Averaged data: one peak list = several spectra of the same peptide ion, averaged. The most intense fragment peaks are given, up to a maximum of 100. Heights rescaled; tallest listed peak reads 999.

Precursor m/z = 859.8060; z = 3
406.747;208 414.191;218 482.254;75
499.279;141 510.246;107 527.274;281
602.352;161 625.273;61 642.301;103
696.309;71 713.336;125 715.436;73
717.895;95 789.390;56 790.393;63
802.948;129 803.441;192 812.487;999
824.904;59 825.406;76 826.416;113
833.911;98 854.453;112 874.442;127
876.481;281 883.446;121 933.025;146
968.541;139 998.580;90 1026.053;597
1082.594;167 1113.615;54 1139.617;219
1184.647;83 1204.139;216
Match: AVENIDAIFGLHIADSVPIGVLASR (prob. 0.99)
PTMs: none | Molecular formula: C116H189N31O35 | Calculated mass: 2576.3962 Da | Matched intensity: 96% | Bond coverage: 16 of 24 | Order not shown by the fragments: A1-V2, G10-L11, H12-I13, G20-R25
Peaks accounted for: 406.747 [y8^2] | 414.191 [b4] | 499.279 [a5] | 510.246 [b5-17] | 527.274 [b5] | 602.352 [y6] | 625.273 [b6-17] | 642.301 [b6] | 696.309 [b7-17] | 713.336 [b7] | 715.436 [y7] | 717.895 [y14^2] | 790.393 [b15^2] | 802.948 [y16^2] | 803.441 [y16^2 isotope] | 812.487 [y8] | 824.904 [b16-18^2] | 825.406 [b16-17^2] | 826.416 [b8] | 833.911 [b16^2] | 874.442 [b17-18^2] | 876.481 [y17^2] | 883.446 [b17^2] | 933.025 [y18^2] | 968.541 [y19^2] | 998.580 [y10] | 1026.053 [y20^2] | 1082.594 [y21^2] | 1113.615 [y11] | 1139.617 [y22^2] | 1184.647 [y12] | 1204.139 [y23^2]

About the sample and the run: In terms of species, the sample is from Zea mays. Note that fragmentation was by CID.